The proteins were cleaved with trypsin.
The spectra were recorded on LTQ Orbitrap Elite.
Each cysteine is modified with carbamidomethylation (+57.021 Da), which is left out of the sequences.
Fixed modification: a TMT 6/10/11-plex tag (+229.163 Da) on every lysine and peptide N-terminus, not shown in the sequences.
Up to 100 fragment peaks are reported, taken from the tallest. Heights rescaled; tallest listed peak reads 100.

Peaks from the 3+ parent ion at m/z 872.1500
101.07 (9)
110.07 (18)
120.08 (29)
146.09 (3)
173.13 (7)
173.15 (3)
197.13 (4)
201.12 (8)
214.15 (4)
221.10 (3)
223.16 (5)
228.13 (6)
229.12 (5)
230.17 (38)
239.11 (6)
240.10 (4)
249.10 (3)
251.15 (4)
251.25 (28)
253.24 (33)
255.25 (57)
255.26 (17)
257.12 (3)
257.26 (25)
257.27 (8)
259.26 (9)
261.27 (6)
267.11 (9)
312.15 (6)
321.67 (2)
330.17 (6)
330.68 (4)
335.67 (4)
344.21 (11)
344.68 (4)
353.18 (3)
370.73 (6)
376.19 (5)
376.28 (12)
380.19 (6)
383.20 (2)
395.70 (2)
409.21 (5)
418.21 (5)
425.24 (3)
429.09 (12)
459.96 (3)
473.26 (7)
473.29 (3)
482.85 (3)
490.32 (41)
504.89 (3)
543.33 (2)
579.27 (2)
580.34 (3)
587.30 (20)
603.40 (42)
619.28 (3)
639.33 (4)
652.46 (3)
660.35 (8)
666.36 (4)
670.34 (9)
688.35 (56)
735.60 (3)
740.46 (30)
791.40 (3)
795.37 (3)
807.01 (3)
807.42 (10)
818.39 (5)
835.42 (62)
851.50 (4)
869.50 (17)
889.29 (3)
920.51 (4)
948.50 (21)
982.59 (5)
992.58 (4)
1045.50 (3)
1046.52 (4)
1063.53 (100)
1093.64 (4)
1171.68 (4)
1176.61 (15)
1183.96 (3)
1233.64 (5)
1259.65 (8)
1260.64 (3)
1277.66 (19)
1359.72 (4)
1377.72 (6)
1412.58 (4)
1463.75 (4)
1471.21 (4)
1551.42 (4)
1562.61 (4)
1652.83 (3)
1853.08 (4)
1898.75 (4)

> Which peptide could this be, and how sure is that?
NENTFLDLTVQQIEHLNK
Estimated probability: 99%
Alternative assignments: -

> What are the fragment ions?
imm(Q): 101.07
imm(H): 110.07
imm(F): 120.08
int(TV-28): 173.13
int(TV): 201.12
int(HL-28): 223.16
int(VQ): 228.13
int(LD): 229.12
cleaved tag: 230.17
int(EH-28): 239.11
int(EH-18): 249.10
int(HL): 251.15
int(QQ): 257.12
int(EH): 267.11
int(DLT-18): 312.15
int(DLT): 330.17
b1: 344.21
y4^2+: 370.73
int(FLD): 376.19
y1: 376.28
int(IEH): 380.19
b2: 473.26
y2-17: 473.29
y2: 490.32
b3: 587.30
y3: 603.40
a4: 660.35
b4-18: 670.34
b4: 688.35
y4: 740.46
a5: 807.42
b5-17: 818.39
b5: 835.42
y5-18: 851.50
y5: 869.50
a6: 920.51
b6: 948.50
y6: 982.59
b7: 1063.53
b8: 1176.61
b9-18: 1259.65
b9-17: 1260.64
b9: 1277.66

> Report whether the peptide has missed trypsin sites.
No site was missed.

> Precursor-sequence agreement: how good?
The deviation from the calculated m/z of 872.1462 is +4.3 ppm.

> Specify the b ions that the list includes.
b1, b2, b3, b4, b5, b6, b7, b8 and b9.

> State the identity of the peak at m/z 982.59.
The peak at m/z 982.59 is the ion y6, which here means the last 6 residues (IEHLNK), charge 1+.